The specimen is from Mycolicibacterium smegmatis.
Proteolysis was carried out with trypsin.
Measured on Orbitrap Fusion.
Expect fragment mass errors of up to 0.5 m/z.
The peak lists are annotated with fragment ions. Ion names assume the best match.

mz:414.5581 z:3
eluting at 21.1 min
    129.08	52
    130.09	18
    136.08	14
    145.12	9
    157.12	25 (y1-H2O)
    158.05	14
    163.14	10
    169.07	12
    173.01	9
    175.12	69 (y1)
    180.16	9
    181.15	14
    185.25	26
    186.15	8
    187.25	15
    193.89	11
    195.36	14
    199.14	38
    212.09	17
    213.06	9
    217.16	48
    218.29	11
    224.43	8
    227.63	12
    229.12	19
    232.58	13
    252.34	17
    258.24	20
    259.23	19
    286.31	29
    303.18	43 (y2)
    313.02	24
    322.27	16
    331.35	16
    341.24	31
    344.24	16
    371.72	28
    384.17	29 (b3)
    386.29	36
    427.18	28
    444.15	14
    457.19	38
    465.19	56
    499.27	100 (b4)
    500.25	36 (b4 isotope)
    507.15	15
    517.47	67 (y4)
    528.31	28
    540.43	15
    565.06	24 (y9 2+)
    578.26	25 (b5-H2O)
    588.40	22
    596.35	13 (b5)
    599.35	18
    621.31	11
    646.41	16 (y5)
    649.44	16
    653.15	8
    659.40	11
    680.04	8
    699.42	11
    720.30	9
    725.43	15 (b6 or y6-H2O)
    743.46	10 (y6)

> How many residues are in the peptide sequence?
The peptide is 10 residues long.

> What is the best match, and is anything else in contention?
(+42.01)-ANRDPETIKR - almost certain

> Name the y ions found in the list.
y1, y2, y4, y5, y6 and y9.

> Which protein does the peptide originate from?
DUF3618 domain-containing protein (MSMEI_4632, I7GCU5), residues 17 to 26 (shared; other genes: 1).

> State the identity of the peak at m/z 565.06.
Peak m/z 565.06 -> y9 2+: the last 9 residues (NRDPETIKR), charge 2+.

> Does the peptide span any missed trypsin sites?
2 skipped, after R3 and K9.